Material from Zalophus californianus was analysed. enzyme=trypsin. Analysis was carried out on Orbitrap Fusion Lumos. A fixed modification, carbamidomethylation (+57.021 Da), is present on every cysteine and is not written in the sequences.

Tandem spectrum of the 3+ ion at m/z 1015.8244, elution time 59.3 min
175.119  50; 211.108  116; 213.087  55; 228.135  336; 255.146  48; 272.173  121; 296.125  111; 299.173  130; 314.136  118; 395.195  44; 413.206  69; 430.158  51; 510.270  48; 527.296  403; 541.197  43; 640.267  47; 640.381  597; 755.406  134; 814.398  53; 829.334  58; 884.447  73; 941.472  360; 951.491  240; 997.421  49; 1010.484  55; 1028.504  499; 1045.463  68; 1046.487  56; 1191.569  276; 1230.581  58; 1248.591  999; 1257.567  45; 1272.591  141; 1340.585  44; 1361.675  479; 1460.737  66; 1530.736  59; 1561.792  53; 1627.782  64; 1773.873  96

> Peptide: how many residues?
Length: 29 residues.

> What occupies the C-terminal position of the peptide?
R, that is, arginine.

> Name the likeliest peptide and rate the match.
VQAENDFGKGPEPDTVIGYSGEDLPSAPR
Certainty: 0.99

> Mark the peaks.
y1: 175.119
b2-NH3: 211.108
internal PD: 213.087
b2: 228.135
y2-NH3: 255.146
y2: 272.173
internal PDT-H2O: 296.125
b3: 299.173
internal PDT: 314.136
internal PDTV: 413.206
internal AEND: 430.158
y5-NH3: 510.270
y5: 527.296
y6: 640.381
y7: 755.406
y8: 884.447
y9: 941.472
y10: 1028.504
b10: 1046.487
y11: 1191.569
y12-H2O: 1230.581
y12: 1248.591
b12: 1272.591
y13: 1361.675
y14: 1460.737
y15: 1561.792
y17: 1773.873

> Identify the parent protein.
Neurofascin (NFASC, A0A6J2EKH1), residues 932 to 960.

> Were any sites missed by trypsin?
The peptide has 1, after K9.

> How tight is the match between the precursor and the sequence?
Calculated m/z 1015.8194 implies an error of +4.9 ppm.

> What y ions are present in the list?
y1, y2, y5, y6, y7, y8, y9, y10, y11, y12, y13, y14, y15 and y17.